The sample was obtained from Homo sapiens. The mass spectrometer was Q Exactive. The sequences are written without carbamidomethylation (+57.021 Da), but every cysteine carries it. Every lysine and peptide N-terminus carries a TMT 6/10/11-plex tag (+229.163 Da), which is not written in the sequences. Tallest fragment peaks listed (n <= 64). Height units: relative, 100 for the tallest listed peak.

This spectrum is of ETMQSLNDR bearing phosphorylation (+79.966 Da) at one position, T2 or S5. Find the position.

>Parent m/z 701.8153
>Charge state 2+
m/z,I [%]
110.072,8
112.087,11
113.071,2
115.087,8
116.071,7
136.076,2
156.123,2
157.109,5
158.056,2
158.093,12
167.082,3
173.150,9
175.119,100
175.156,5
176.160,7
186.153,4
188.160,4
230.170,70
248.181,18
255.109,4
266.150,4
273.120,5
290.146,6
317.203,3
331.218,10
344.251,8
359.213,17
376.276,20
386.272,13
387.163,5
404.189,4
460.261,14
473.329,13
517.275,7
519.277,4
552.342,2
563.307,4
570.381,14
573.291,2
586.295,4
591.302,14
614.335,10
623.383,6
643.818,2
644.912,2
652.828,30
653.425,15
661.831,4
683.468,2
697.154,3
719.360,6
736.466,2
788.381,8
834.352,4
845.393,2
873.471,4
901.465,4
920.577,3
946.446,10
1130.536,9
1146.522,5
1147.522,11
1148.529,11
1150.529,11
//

The modified residue is S5: ETMQS(ph)LNDR. Modification at S5 explains b2 at 460.261, b3 at 591.302 and b4 at 719.360; modification at T2 does not.

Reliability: almost certain
Assignments: immonium R-NH3 = 112.087; y1-H2O = 157.109; y1-NH3 = 158.093; y1 = 175.119; cleaved tag = 230.170; y2-NH3 = 273.120; y2 = 290.146; a1 = 331.218; b1 = 359.213; y3-NH3 = 387.163; y3 = 404.189; b2 = 460.261; y4 = 517.275; a3 = 563.307; b3-H2O = 573.291; y5-H3PO4 = 586.295; b3 = 591.302; precursor-H3PO4^2+ = 652.828; b4 = 719.360; b5-H3PO4 = 788.381; y7-H3PO4 = 845.393; b6-H3PO4 = 901.465; y8-H3PO4 = 946.446; b8-H3PO4 = 1130.536